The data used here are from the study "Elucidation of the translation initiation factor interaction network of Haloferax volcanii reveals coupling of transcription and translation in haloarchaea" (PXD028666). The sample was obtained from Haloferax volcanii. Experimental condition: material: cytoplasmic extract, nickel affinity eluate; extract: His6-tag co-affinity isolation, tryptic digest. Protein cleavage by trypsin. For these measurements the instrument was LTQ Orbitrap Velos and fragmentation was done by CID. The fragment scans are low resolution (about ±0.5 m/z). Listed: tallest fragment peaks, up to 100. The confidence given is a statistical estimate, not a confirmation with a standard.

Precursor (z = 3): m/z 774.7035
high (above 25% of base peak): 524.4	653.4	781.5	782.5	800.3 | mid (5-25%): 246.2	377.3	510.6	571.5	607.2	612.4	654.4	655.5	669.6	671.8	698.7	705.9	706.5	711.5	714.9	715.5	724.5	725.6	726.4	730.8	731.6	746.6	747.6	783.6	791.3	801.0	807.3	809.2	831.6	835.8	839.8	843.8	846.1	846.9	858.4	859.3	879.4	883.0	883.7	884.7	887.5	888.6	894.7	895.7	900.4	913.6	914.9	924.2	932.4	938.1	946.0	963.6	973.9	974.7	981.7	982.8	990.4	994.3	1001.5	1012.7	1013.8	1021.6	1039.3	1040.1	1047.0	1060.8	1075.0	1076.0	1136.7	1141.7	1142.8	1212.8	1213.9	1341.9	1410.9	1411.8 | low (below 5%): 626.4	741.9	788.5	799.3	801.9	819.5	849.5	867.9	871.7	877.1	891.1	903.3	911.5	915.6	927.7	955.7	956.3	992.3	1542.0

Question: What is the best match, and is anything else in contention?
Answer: LLGEAQGDVEEAESLGAEFMAR (prob. 99%)

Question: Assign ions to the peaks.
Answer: y2 246.2, y3 377.3, y4 524.4, y5 653.4, y6 724.5, y7 781.5, y8 894.7, y9 981.7, y18²⁺ 955.7, b6 612.4, b7 669.6, b9 883.7, b10 1012.7, b11 1141.7, b11²⁺ 571.5, b12 1212.8, b12²⁺ 607.2, b13 1341.9, b14²⁺ 714.9, b15 1542.0, b16²⁺ 800.3, b17²⁺ 835.8, b18²⁺ 900.4, b19²⁺ 973.9, b20²⁺ 1039.3, y9-H2O 963.6, y13-H2O²⁺ 711.5, b14-H2O²⁺ 705.9, b16-H2O²⁺ 791.3, y5 iso1 654.4, y6 iso1 725.6, y7 iso1 782.5, b9 iso1 884.7, y9 iso1 982.8, b10 iso1 1013.8, b11 iso1 1142.8